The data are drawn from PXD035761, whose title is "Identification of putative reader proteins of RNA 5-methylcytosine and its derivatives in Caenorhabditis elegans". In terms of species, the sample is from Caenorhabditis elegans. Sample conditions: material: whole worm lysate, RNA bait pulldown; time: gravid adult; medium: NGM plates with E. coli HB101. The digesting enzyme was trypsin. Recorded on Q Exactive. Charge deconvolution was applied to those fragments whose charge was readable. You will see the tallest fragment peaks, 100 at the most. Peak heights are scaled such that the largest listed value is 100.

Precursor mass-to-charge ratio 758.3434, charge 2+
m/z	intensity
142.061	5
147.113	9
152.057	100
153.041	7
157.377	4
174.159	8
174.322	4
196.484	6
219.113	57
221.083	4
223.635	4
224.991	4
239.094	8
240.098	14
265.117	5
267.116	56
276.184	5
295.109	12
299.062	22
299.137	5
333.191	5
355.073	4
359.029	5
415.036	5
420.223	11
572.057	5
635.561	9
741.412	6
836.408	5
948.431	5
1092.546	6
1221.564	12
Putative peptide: YMEQQDSTLSWK, confident, 99%
Modified residues: none | Molecular formula: C66H98N16O23S | Theoretical neutral mass: 1514.6711 Da | Mass error: +0.7 ppm | Bonds covered: 6 of 11 | From protein: AP-3 complex subunit delta (apd-3, O16637) | Residues: 758-769 | Species: Caenorhabditis elegans | Order not shown by the fragments: Y1-M2, D6-L9
Matched peaks: 147.113: y1, 333.191: y2, 420.223: y3, 836.408: y7, 1092.546: y9, 1221.564: y10, 295.109: b2, 267.116: a2